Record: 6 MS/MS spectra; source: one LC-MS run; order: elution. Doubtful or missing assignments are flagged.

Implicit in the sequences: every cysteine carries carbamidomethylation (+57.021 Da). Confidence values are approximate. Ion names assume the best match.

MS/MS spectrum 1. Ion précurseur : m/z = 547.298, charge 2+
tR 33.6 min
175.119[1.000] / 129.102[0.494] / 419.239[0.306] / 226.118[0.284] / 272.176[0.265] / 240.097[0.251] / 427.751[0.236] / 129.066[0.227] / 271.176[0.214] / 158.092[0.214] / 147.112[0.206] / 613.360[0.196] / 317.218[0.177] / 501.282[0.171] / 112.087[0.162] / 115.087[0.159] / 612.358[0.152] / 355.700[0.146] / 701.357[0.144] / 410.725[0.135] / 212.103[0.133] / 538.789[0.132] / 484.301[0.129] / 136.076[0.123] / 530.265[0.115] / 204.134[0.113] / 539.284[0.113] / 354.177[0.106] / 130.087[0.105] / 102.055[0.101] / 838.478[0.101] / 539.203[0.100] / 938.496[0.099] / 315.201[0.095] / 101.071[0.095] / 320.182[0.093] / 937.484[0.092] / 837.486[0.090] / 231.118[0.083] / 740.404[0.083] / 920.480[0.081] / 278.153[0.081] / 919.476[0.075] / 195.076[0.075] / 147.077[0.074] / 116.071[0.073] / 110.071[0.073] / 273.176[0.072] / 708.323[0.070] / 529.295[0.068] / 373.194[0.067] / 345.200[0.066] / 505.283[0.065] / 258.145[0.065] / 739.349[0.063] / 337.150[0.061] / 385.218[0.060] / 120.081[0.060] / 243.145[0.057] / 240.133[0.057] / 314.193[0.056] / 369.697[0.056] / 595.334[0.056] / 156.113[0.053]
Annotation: none
Putative peptide: unknown
Precursor neutral mass: 1092.581 Da

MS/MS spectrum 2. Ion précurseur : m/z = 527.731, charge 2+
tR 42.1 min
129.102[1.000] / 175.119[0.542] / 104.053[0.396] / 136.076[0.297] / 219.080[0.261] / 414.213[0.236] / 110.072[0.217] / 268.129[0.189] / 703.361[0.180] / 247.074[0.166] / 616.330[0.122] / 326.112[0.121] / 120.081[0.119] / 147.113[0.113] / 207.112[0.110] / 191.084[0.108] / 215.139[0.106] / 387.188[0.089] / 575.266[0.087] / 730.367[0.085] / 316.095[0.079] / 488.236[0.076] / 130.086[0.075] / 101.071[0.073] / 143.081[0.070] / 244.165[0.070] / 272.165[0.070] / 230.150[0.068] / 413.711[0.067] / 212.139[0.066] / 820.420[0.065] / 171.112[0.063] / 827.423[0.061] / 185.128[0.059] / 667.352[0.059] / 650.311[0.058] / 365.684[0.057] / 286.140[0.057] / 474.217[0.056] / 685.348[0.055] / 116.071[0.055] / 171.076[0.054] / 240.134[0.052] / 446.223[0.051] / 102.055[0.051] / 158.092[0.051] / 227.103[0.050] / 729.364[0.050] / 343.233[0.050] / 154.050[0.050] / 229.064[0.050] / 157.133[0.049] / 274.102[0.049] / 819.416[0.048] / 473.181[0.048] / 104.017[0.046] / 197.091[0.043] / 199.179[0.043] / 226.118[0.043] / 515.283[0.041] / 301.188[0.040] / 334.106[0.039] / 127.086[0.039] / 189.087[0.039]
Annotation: none
Putative peptide: unassigned
Precursor neutral mass: 1053.447 Da

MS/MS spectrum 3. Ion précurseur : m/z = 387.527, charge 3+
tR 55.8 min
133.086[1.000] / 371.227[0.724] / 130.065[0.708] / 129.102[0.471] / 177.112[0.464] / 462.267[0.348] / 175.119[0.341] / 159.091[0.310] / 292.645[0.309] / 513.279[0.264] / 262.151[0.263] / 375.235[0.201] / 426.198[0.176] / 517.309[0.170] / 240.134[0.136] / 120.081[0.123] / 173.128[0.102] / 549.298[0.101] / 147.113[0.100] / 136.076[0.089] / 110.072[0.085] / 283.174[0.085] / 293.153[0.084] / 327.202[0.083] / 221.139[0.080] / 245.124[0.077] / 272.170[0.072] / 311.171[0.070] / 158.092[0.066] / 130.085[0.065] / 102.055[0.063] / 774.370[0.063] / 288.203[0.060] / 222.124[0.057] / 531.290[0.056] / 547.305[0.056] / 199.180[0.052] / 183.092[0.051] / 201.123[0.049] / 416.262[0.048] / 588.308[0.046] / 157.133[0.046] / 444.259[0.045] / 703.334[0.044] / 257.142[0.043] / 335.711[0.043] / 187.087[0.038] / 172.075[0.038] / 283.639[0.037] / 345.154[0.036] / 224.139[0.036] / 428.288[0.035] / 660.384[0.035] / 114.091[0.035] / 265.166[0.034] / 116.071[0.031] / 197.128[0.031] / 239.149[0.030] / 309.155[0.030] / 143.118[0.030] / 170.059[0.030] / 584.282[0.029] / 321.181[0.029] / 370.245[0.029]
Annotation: none
Putative peptide: unknown
Precursor neutral mass: 1159.559 Da

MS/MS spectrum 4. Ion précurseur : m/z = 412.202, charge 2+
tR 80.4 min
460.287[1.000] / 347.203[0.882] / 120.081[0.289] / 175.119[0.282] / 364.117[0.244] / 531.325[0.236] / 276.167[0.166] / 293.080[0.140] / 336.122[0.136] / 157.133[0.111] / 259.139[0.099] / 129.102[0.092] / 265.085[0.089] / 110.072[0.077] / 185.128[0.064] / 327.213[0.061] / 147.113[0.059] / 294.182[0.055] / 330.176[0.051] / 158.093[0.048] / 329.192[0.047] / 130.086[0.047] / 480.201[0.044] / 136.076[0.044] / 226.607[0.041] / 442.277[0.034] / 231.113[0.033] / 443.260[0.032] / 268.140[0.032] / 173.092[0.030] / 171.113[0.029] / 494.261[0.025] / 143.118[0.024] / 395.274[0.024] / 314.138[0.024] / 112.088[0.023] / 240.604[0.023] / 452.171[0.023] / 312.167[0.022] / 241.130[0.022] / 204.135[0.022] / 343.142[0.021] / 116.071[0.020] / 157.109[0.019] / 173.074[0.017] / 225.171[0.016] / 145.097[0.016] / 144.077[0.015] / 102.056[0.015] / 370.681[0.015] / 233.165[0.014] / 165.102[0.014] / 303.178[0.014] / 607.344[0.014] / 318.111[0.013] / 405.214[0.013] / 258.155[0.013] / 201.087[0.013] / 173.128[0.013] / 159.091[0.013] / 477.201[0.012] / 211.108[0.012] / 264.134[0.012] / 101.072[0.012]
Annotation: none
Putative peptide: unknown
Precursor neutral mass: 822.389 Da

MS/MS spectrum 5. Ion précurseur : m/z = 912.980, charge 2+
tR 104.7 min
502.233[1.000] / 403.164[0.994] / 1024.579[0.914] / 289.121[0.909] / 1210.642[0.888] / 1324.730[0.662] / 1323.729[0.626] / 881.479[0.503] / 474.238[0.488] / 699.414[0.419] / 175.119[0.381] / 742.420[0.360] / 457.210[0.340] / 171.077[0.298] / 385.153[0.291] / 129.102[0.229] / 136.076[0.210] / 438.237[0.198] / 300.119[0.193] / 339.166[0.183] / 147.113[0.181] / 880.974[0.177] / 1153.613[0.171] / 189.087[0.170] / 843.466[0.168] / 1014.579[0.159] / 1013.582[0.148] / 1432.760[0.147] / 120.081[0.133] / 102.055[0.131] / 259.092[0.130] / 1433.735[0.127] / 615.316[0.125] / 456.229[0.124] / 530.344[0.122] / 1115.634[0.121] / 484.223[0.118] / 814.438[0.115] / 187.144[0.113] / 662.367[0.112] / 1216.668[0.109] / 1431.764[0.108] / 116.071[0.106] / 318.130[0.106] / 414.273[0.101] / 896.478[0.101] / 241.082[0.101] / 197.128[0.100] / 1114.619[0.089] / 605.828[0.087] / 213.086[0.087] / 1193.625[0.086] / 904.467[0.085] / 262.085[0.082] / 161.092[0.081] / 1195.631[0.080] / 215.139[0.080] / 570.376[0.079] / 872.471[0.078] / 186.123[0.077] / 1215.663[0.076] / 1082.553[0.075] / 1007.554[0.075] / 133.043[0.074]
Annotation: none
Putative peptide: not identified
Precursor neutral mass: 1823.945 Da

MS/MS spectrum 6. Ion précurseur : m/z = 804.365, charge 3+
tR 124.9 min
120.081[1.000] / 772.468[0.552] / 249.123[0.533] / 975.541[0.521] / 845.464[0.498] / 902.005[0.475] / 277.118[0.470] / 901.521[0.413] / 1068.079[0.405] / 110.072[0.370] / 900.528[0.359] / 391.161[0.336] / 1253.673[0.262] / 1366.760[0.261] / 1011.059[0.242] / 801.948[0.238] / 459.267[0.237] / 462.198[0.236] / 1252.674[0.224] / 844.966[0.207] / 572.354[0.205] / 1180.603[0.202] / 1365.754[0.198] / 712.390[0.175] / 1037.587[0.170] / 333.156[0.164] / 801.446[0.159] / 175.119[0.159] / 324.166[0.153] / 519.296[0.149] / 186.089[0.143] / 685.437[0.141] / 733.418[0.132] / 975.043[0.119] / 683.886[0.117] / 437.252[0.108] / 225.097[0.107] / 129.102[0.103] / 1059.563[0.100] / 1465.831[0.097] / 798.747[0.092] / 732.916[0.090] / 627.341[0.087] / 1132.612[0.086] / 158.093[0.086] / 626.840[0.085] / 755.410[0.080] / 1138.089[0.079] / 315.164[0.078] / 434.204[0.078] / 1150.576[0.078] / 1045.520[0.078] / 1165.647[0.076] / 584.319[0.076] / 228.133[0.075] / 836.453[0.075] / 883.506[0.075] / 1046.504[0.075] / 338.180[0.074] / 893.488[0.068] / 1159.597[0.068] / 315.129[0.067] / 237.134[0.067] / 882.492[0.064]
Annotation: none
Putative peptide: not identified
Precursor neutral mass: 2410.073 Da
Some peaks fit a peptide that may have been co-isolated: FENAFLSHVISQHQSLLGNIR, 3+, precursor 804.09. Ions: 175.12 is y1, 277.12 is b2, 391.16 is b3, 459.27 is y4, 462.20 is b4, 572.35 is y5, 685.44 is y6, 772.47 is y7, 900.53 is y8, 1037.59 is y9, 1165.65 is y10, 1252.67 is y11, 1365.75 is y12

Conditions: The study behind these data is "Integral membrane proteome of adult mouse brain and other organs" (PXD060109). Origin (species): Mus musculus. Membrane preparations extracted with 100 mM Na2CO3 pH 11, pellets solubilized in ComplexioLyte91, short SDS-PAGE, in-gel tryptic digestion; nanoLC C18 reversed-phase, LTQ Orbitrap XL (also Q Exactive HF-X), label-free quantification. Sample details: genotype: wild type; material: skeletal muscle; extract: integral membrane fraction (carbonate-extracted); time: adult. For digestion, trypsin was used.